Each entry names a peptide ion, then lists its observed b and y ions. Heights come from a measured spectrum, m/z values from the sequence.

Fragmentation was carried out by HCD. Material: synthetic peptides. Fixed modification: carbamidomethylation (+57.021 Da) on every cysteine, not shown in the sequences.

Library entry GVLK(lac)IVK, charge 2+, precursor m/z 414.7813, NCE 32
• peak_mz = 147.1128 | abundance = 32 | label = y1
• peak_mz = 157.0972 | abundance = 40 | label = b2
• peak_mz = 246.1812 | abundance = 17 | label = y2
• peak_mz = 270.1812 | abundance = 3 | label = b3
• peak_mz = 280.1943 | abundance = 1 | label = y4++
• peak_mz = 336.7364 | abundance = 26 | label = y5++
• peak_mz = 359.2653 | abundance = 19 | label = y3
• peak_mz = 386.2706 | abundance = 3 | label = y6++
• peak_mz = 470.2973 | abundance = 7 | label = b4
• peak_mz = 559.3813 | abundance = 50 | label = y4
• peak_mz = 583.3813 | abundance = 4 | label = b5
• peak_mz = 672.4655 | abundance = 100 | label = y5
• peak_mz = 682.4498 | abundance = 3 | label = b6

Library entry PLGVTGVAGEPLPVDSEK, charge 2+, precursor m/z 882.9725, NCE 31
• peak_mz = 147.1128 | abundance = 16 | label = y1
• peak_mz = 211.1441 | abundance = 41 | label = b2
• peak_mz = 268.1656 | abundance = 83 | label = b3
• peak_mz = 276.1554 | abundance = 9 | label = y2
• peak_mz = 363.1874 | abundance = 15 | label = y3
• peak_mz = 367.2340 | abundance = 45 | label = b4
• peak_mz = 468.2816 | abundance = 20 | label = b5
• peak_mz = 478.2144 | abundance = 24 | label = y4
• peak_mz = 525.3031 | abundance = 25 | label = b6
• peak_mz = 535.7719 | abundance = 2 | label = y10++
• peak_mz = 577.2828 | abundance = 7 | label = y5
• peak_mz = 620.8246 | abundance = 1 | label = y12++
• peak_mz = 624.3715 | abundance = 17 | label = b7
• peak_mz = 674.3356 | abundance = 100 | label = y6
• peak_mz = 695.4086 | abundance = 17 | label = b8
• peak_mz = 699.8592 | abundance = 2 | label = y14++
• peak_mz = 752.4301 | abundance = 2 | label = b9
• peak_mz = 777.9041 | abundance = 1 | label = y16++
• peak_mz = 787.4196 | abundance = 6 | label = y7
• peak_mz = 834.4462 | abundance = 4 | label = y17++
• peak_mz = 881.4727 | abundance = 10 | label = b10
• peak_mz = 884.4724 | abundance = 88 | label = y8
• peak_mz = 978.5255 | abundance = 1 | label = b11
• peak_mz = 1013.5150 | abundance = 8 | label = y9
• peak_mz = 1070.5364 | abundance = 41 | label = y10
• peak_mz = 1091.6095 | abundance = 10 | label = b12
• peak_mz = 1141.5735 | abundance = 65 | label = y11
• peak_mz = 1240.6420 | abundance = 9 | label = y12
• peak_mz = 1287.7307 | abundance = 1 | label = b14
• peak_mz = 1297.6635 | abundance = 32 | label = y13
• peak_mz = 1398.7111 | abundance = 25 | label = y14
• peak_mz = 1497.7795 | abundance = 2 | label = y15
• peak_mz = 1554.8010 | abundance = 13 | label = y16
• peak_mz = 1667.8850 | abundance = 1 | label = y17

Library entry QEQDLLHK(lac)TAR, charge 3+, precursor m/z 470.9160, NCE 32
• peak_mz = 175.1190 | abundance = 100 | label = y1
• peak_mz = 246.1561 | abundance = 2 | label = y2
• peak_mz = 258.1085 | abundance = 4 | label = b2
• peak_mz = 342.6930 | abundance = 29 | label = y5++
• peak_mz = 347.2037 | abundance = 13 | label = y3
• peak_mz = 399.2350 | abundance = 22 | label = y6++
• peak_mz = 432.7141 | abundance = 4 | label = b7++
• peak_mz = 455.7771 | abundance = 8 | label = y7++
• peak_mz = 501.1940 | abundance = 2 | label = b4
• peak_mz = 513.2905 | abundance = 42 | label = y8++
• peak_mz = 547.3198 | abundance = 18 | label = y4
• peak_mz = 577.3198 | abundance = 7 | label = y9++
• peak_mz = 583.2960 | abundance = 1 | label = b9++
• peak_mz = 641.8411 | abundance = 2 | label = y10++
• peak_mz = 684.3787 | abundance = 12 | label = y5
• peak_mz = 797.4628 | abundance = 2 | label = y6
• peak_mz = 864.4210 | abundance = 1 | label = b7
• peak_mz = 910.5469 | abundance = 1 | label = y7
• peak_mz = 1025.5739 | abundance = 1 | label = y8

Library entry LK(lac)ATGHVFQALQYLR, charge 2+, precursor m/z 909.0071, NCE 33
• peak_mz = 175.1190 | abundance = 38 | label = y1
• peak_mz = 288.2030 | abundance = 9 | label = y2
• peak_mz = 314.2074 | abundance = 45 | label = b2
• peak_mz = 385.2445 | abundance = 23 | label = b3
• peak_mz = 451.2664 | abundance = 8 | label = y3
• peak_mz = 486.2922 | abundance = 4 | label = b4
• peak_mz = 563.3062 | abundance = 5 | label = b10++
• peak_mz = 579.3250 | abundance = 13 | label = y4
• peak_mz = 637.8538 | abundance = 16 | label = y10++
• peak_mz = 666.3646 | abundance = 6 | label = y11++
• peak_mz = 680.3726 | abundance = 33 | label = b6
• peak_mz = 692.4090 | abundance = 12 | label = y5
• peak_mz = 716.8884 | abundance = 6 | label = y12++
• peak_mz = 752.4070 | abundance = 10 | label = y13++
• peak_mz = 763.4461 | abundance = 24 | label = y6
• peak_mz = 779.4410 | abundance = 17 | label = b7
• peak_mz = 852.4650 | abundance = 17 | label = y14++
• peak_mz = 891.5047 | abundance = 30 | label = y7
• peak_mz = 926.5094 | abundance = 6 | label = b8
• peak_mz = 1038.5731 | abundance = 100 | label = y8
• peak_mz = 1054.5680 | abundance = 7 | label = b9
• peak_mz = 1125.6051 | abundance = 8 | label = b10
• peak_mz = 1137.6415 | abundance = 73 | label = y9
• peak_mz = 1274.7004 | abundance = 25 | label = y10
• peak_mz = 1331.7219 | abundance = 41 | label = y11
• peak_mz = 1366.7478 | abundance = 4 | label = b12
• peak_mz = 1432.7695 | abundance = 32 | label = y12
• peak_mz = 1503.8066 | abundance = 42 | label = y13